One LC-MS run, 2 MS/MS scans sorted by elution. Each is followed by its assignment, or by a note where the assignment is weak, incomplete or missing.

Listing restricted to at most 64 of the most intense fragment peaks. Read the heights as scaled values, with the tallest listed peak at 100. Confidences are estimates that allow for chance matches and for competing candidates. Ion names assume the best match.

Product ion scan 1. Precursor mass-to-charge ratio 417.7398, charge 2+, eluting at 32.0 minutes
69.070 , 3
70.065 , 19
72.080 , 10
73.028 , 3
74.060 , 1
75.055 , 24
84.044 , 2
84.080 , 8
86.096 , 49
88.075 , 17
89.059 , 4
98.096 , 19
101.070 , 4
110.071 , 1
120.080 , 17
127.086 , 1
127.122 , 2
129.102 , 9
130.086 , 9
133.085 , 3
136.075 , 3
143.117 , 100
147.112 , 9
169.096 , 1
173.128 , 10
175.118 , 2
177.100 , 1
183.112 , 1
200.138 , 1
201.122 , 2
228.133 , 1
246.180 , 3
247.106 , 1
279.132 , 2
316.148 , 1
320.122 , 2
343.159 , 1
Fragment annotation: no ion series assigned
Possible identities: unidentified

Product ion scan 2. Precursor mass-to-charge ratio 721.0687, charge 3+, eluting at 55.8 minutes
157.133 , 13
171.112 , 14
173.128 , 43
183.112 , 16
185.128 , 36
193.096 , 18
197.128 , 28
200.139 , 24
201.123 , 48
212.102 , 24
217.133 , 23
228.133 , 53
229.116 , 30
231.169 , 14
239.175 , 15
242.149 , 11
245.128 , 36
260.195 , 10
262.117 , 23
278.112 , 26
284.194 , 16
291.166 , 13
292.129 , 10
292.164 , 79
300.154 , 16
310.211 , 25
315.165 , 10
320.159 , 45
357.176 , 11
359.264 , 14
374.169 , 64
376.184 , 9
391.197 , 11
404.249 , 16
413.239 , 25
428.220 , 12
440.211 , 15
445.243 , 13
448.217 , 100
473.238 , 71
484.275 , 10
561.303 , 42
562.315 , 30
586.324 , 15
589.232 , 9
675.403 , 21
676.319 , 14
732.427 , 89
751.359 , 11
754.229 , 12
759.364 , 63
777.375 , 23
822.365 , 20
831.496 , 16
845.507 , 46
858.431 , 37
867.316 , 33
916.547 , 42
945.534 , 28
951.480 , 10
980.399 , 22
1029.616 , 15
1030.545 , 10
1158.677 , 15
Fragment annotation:
260.195 y2
292.164 a2
320.159 b2
357.176 internal QID
359.264 y3
374.169 internal PFE
376.184 internal FEV
448.217 b3
473.238 internal VPFE
561.303 b4
586.324 internal PFEVI
732.427 y6
759.364 b6-H2O
777.375 b6
831.496 y7
858.431 b7-H2O
945.534 y8
Possible identities: {"[+57.0215]-VYQIDTVINLNVPFEVIK": "favoured"}

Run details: enzyme=trypsin. Acquired with HCD fragmentation.